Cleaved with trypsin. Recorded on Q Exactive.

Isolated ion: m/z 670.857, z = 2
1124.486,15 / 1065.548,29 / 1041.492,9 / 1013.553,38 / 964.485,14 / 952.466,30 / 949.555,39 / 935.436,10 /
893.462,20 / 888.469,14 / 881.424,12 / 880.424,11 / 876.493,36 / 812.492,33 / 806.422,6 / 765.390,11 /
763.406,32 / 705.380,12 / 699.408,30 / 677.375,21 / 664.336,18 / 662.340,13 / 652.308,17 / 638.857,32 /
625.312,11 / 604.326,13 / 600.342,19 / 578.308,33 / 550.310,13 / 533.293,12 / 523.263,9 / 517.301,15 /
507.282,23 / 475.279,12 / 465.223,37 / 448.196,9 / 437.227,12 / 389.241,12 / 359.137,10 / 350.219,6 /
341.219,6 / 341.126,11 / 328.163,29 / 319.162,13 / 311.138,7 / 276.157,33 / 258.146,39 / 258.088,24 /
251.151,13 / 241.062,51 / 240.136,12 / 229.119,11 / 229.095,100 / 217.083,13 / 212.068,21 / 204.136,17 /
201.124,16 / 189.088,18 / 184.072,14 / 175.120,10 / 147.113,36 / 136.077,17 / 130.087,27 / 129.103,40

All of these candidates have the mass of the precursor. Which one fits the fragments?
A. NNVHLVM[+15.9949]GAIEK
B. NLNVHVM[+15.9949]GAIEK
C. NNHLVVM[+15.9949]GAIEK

A, that is, NNVHLVM[+15.9949]GAIEK.

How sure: firm, 99%
Identified fragments: 229.095 is b(2), 129.103 is y(1)-H2O, 949.555 is y(9)-CH4SO, 258.146 is y(2)-H2O, 1013.553 is y(9), 465.223 is b(4), 876.493 is y(8), 147.113 is y(1), 578.308 is b(5), 276.157 is y(2), 812.492 is y(8)-CH4SO, 763.406 is y(7), 638.857 is precursor-CH4SO^2, 699.408 is y(7)-CH4SO, 952.466 is b(9), 1065.548 is b(10), 328.163 is b(3), 130.087 is y(1)-NH3, 507.282 is y(9)^2, 677.375 is b(6), 212.068 is b(2)-NH3, 600.342 is y(6)-CH4SO, 664.336 is y(6), 517.301 is y(5), 888.469 is b(9)-CH4SO, 550.310 is a(5), 251.151 is internal HL, 662.340 is precursor-NH3^2, 389.241 is y(3), 881.424 is b(8), 475.279 is y(9)-CH4SO^2, 437.227 is a(4), 935.436 is b(9)-NH3, 448.196 is b(4)-NH3, 311.138 is b(3)-NH3, 350.219 is internal VHL